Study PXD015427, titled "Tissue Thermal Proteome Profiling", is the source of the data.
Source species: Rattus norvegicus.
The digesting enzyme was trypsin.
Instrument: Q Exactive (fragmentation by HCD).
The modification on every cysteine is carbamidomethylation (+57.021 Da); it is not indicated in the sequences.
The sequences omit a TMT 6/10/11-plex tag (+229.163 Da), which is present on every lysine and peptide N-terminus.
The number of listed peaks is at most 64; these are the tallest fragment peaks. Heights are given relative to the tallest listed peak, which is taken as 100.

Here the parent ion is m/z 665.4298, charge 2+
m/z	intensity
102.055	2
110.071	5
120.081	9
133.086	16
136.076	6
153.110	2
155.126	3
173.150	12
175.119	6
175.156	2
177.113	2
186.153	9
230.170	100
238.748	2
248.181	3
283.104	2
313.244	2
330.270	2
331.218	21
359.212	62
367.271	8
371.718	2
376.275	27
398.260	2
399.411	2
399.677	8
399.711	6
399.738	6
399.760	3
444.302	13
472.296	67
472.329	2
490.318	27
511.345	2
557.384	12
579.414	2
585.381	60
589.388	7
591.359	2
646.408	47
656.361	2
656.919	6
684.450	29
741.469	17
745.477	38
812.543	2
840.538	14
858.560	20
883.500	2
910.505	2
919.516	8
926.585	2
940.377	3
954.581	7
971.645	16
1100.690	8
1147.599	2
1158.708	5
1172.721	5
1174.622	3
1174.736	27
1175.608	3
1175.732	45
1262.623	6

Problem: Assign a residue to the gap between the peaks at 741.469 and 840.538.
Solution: Delta = 99.069; match: valine (V) (residue mass 99.068).

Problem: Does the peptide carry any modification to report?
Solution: Yes. Modification entry: deamidation on Q1.

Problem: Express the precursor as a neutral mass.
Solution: It comes to 1328.845 Da, via (m/z − 1.00728) × 2.

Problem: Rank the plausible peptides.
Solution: {"Q(+0.98)LIVGVNK": "probable", "Q(+0.98)ILVGVNK": "unlikely"}

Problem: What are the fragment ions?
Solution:
ion	m/z
tag ion	230.170
b2	472.296
b1	359.212
b3	585.381
y4	646.408
y5	745.477
b4	684.450
y1	376.275
y2	490.318
a1	331.218
y6	858.560
b5	741.469
y7	971.645
b6	840.538
a2	444.302
a3	557.384
b7	954.581
y3	589.388
p-NH3++	656.919
a6	812.543
a7	926.585